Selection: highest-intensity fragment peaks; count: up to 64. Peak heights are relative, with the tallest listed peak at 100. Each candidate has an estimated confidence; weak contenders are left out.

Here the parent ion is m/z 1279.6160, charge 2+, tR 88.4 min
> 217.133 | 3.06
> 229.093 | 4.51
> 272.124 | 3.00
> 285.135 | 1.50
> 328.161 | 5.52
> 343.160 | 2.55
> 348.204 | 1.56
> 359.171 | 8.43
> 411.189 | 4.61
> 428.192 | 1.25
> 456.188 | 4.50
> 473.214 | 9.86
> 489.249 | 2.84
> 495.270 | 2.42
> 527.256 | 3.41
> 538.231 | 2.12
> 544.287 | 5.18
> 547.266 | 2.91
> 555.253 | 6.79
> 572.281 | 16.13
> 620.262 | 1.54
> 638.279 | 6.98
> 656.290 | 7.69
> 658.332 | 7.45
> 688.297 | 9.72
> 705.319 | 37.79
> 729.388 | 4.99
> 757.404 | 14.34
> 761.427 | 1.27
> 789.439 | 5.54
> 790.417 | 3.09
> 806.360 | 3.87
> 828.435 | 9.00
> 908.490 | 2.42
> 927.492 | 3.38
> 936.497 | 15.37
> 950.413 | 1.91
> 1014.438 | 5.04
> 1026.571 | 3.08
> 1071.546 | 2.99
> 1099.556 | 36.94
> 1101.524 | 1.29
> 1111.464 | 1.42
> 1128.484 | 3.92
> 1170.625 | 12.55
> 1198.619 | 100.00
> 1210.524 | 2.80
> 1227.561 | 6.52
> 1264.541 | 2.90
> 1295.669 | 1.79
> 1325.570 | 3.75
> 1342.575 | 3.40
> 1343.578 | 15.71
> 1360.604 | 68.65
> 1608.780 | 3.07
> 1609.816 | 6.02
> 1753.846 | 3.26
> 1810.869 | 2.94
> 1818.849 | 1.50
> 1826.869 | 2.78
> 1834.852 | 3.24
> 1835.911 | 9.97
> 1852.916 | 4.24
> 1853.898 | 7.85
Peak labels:
* 229.093 = int(NN)
* 272.124 = b3
* 285.135 = int(HF)
* 328.161 = int(NNV)
* 343.160 = int(GSTP)
* 348.204 = int(PLH)
* 359.171 = int(PFN)
* 411.189 = int(PPTD)
* 473.214 = int(PFNN)
* 495.270 = int(PLHF)
* 547.266 = int(HFYV)
* 572.281 = int(PFNNV)
* 658.332 = int(PLHFY)
* 688.297 = y6-NH3
* 705.319 = y6
* 757.404 = int(PLHFYV)
* 761.427 = a8
* 789.439 = b8
* 806.360 = y7
* 908.490 = a9
* 936.497 = b9
* 950.413 = y9
* 1099.556 = b10
* 1170.625 = a11
* 1198.619 = b11
* 1295.669 = b12
* 1342.575 = y13-H2O
* 1343.578 = y13-NH3
* 1360.604 = y13
* 1608.780 = b15
* 1835.911 = b18-H2O
* 1853.898 = b18
Sequences that fit:
1. GDVVAPLHFYVPPTDGSTPFNNVD (probable, 90%)
Chemical formula: C117H168N28O37 | Matched intensity: 77% | From protein: 7alpha-cephem-methoxylase P8 chain (SMACR_02342, A0A8S8ZXA4) | Location: 19-42 | Organism: Sordaria macrospora | Peptide ends: one end was not made by the enzyme | Order not fixed by the main ion series: G1-V3, V4-H8, P13-D15, G16-S17, P19-D24

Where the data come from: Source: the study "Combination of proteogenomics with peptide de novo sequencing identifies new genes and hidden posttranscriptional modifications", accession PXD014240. Sample source (organism): Sordaria macrospora. Sample details: strain: R19027 (wild type); genotype: wild type; genome: PRJNA391581; material: mycelium; time: 7 days; medium: BMM liquid medium; method: trypsin digestion, pH 8. Proteins were proteolysed with trypsin.